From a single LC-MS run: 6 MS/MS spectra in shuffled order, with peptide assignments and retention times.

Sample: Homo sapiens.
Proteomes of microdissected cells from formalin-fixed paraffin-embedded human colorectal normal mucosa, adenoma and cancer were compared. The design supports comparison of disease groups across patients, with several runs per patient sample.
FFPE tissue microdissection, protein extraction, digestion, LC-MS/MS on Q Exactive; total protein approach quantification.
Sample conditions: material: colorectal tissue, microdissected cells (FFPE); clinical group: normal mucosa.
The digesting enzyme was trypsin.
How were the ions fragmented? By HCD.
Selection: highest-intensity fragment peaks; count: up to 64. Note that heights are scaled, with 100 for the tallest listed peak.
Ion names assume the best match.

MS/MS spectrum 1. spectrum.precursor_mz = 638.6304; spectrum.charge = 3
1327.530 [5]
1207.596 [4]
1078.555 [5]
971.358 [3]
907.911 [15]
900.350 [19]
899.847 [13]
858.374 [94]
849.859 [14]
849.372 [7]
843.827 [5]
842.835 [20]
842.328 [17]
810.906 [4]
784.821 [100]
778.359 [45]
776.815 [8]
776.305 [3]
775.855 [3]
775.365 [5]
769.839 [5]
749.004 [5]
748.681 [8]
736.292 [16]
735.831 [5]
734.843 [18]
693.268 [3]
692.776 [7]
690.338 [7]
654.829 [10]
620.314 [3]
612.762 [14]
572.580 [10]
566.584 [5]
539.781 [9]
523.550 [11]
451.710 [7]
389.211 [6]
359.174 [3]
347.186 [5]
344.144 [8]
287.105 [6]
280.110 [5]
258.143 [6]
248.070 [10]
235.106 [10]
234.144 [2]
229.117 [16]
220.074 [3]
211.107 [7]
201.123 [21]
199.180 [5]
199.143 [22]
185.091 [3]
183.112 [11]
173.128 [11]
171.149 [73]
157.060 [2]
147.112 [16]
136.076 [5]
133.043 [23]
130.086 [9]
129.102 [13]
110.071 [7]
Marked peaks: y1-H2O (129.102); y1-NH3 (130.086); imm(C(cam)) (133.043); imm(Y) (136.076); y1 (147.112); a2 (171.149); b2 (199.143); int(C[Carbamidomethyl]S-CO) (220.074); int(C[Carbamidomethyl]S) (248.070); y2-NH3 (258.143); b3 (359.174); y3 (389.211); y9++ (539.781); y14+++ (572.580); y11++ (654.829); y12++ (734.843); y13-NH3++ (769.839); y13++ (778.359); y14-H2O++ (849.372); y14-NH3++ (849.859); y14++ (858.374); y15++ (907.911); y9 (1078.555); y10 (1207.596)
Interpretation: VVC[Carbamidomethyl]SC[Carbamidomethyl]TEGYRLAENQK - 99%
Eluted at 74.6 min

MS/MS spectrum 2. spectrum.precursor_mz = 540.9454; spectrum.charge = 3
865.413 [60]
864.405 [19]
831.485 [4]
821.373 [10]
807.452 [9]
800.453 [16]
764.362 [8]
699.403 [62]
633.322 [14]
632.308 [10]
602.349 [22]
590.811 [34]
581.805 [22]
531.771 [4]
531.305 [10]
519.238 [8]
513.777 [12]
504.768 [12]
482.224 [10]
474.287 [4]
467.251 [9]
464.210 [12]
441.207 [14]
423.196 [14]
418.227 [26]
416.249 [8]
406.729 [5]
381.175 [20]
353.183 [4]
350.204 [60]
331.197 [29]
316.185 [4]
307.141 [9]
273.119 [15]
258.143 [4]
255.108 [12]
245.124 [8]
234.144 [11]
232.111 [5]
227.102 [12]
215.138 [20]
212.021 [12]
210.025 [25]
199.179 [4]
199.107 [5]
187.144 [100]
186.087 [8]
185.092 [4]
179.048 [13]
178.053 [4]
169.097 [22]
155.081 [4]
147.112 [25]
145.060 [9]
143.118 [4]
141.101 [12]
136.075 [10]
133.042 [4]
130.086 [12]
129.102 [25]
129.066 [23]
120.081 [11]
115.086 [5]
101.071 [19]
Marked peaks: a2 (101.071); b2 (129.066); y1-H2O (129.102); y1-NH3 (130.086); int(PA-CO) (141.101); int(GS) (145.060); y1 (147.112); int(PG) (155.081); int(PA) (169.097); int(SP) (185.092); b3 (186.087); int(TP) (199.107); int(PE) (227.102); y2 (234.144); a4 (245.124); b4-H2O (255.108); b4 (273.119); y3 (331.197); y7++ (350.204); int(SPAP) (353.183); int(PGPE) (381.175); y4 (418.227); b6-H2O (423.196); b6 (441.207); int(PGPET) (482.224); y10-H2O++ (504.768); y10++ (513.777); y5 (531.305); y12-H2O++ (581.805); y12++ (590.811); y6 (602.349); y7 (699.403); y8 (800.453); b10 (821.373)
Interpretation: AGGSPAPGPETPAISPSK - 99%
Eluted at 83.5 min

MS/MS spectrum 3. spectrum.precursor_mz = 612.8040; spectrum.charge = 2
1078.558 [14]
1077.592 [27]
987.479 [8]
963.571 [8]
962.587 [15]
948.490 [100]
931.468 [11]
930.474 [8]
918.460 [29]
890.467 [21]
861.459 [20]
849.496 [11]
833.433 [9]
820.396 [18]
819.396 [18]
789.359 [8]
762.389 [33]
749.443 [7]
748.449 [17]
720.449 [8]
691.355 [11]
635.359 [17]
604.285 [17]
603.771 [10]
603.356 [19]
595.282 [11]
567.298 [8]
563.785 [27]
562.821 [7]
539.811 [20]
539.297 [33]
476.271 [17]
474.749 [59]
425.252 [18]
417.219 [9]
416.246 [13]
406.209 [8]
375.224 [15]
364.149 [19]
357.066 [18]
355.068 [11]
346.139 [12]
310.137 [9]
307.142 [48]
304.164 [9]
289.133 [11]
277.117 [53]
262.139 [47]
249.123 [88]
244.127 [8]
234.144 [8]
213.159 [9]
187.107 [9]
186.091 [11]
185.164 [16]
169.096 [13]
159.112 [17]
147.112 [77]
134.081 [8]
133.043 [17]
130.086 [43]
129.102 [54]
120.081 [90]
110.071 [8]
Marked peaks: imm(F) (120.081); y1-H2O (129.102); y1-NH3 (130.086); imm(C(cam)) (133.043); y1 (147.112); int(SV-CO) (159.112); int(SV-H2O) (169.096); int(SV) (187.107); a2 (249.123); b2 (277.117); y2-H2O (289.133); y2 (307.142); b3-H2O (346.139); b3 (364.149); y3 (406.209); y8++ (474.749); precursor-NH3++ (604.285); y5 (691.355); y6 (762.389); b7 (819.396); b7 M+1 (820.396); y7 (861.459); a8 (890.467); b8 (918.460); y8-H2O (930.474); y8-NH3 (931.468); y8 (948.490)
Interpretation: FESVAREVC[Carbamidomethyl]K - 99%
Eluted at 64.4 min

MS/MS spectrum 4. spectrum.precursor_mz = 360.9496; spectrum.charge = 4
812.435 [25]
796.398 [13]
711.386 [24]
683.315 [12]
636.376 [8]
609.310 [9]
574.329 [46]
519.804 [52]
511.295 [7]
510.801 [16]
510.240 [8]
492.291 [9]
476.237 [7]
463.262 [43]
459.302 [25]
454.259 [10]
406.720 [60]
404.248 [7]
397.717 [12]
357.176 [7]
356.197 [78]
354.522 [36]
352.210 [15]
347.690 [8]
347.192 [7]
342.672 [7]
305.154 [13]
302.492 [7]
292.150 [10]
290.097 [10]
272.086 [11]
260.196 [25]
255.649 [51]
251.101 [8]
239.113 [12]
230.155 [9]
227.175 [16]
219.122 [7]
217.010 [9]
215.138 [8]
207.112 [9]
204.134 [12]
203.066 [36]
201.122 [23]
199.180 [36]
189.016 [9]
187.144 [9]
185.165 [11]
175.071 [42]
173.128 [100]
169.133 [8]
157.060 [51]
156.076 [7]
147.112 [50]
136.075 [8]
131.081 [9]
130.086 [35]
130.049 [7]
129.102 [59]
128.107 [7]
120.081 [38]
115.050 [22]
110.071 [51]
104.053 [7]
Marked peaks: imm(H) (110.071); y1-H2O (129.102); y1-NH3 (130.086); y1 (147.112); int(SI-CO) (173.128); a2 (175.071); int(LT-CO) (187.144); int(IL-CO) (199.180); int(SI) (201.122); b2 (203.066); int(LT) (215.138); int(IL) (227.175); y4++ (230.155); int(TH) (239.113); b3-H2O (272.086); b3 (290.097); y6-H2O++ (347.192); y6++ (356.197); y7-H2O++ (397.717); y7++ (406.720); y8-H2O++ (454.259); y4 (459.302); y8++ (463.262); y9-H2O++ (510.801); y9-NH3++ (511.295); y9++ (519.804); y5 (574.329); y6 (711.386); y7 (812.435)
Interpretation: SDSILLTHDGRVK - 99%
Eluted at 73.0 min

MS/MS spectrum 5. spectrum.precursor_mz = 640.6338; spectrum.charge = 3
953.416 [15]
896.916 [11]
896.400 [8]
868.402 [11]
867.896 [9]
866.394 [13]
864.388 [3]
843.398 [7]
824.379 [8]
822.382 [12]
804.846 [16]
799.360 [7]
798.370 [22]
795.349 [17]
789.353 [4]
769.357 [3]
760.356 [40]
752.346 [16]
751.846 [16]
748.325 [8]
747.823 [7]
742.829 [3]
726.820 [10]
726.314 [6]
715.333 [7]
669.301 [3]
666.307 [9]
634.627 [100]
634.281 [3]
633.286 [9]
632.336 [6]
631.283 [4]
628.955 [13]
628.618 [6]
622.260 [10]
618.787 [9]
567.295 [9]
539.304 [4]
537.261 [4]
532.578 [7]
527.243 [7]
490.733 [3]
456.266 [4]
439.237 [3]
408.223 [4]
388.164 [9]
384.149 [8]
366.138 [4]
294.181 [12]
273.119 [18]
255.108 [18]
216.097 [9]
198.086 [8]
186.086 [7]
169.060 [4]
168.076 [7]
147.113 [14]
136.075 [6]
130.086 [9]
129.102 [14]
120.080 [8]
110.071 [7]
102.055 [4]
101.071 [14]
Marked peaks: a1 (101.071); imm(E) (102.055); imm(F) (120.080); y1-H2O (129.102); y1-NH3 (130.086); y1 (147.113); b2-H2O (168.076); b2-NH3 (169.060); b2 (186.086); int(SQ-H2O) (198.086); int(SQ) (216.097); b3-H2O (255.108); b3 (273.119); y2 (294.181); b4-NH3 (384.149); y3 (408.223); int(QPRG) (439.237); y4 (537.261); int(PRGQQ) (567.295); b12-H2O++ (618.787); precursor-H2O+++ (634.627); y5 (666.307); b14-H2O++ (747.823); b14-NH3++ (748.325); y13-NH3++ (751.846); y13-NH3++ M+1 (752.346); y13++ (760.356); y6 (795.349); b15-H2O++ (804.846); b8-NH3 (822.382); y14++ (824.379); y7 (866.394); y15++ (867.896); y15++ M+1 (868.402); y16++ (896.400); y8 (953.416)
Interpretation: QGSQPRGQQSAEEENFK - 99%
Eluted at 46.0 min

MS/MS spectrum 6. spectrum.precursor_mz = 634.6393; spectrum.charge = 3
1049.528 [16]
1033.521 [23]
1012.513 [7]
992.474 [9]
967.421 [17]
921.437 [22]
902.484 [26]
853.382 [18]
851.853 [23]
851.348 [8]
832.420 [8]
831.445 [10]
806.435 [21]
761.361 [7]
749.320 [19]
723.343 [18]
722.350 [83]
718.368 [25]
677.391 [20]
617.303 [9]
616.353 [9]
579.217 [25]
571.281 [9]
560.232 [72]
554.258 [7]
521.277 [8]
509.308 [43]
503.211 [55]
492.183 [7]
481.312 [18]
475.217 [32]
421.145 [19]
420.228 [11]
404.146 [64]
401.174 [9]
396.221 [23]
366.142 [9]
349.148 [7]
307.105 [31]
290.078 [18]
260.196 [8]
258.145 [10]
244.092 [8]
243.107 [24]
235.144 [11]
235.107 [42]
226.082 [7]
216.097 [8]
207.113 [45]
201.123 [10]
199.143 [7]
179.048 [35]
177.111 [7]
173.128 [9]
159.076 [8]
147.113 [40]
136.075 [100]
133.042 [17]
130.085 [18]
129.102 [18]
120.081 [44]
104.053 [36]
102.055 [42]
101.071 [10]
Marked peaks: imm(Q) (101.071); imm(E) (102.055); imm(M) (104.053); y1-H2O (129.102); y1-NH3 (130.085); imm(C(cam)) (133.042); y1 (147.113); y2 (260.196); b4 (396.221); y3 (420.228); y8-H2O++ (475.217); a5 (481.312); b5 (509.308); y4 (521.277); y5-H2O (617.303); b7 (677.391); y6 (722.350); b8 (806.435); y7 (853.382); y8 (967.421); b10 (1049.528)
Interpretation: LPQGLPAEENMSNTC[Carbamidomethyl]LK - 99%
Eluted at 123.9 min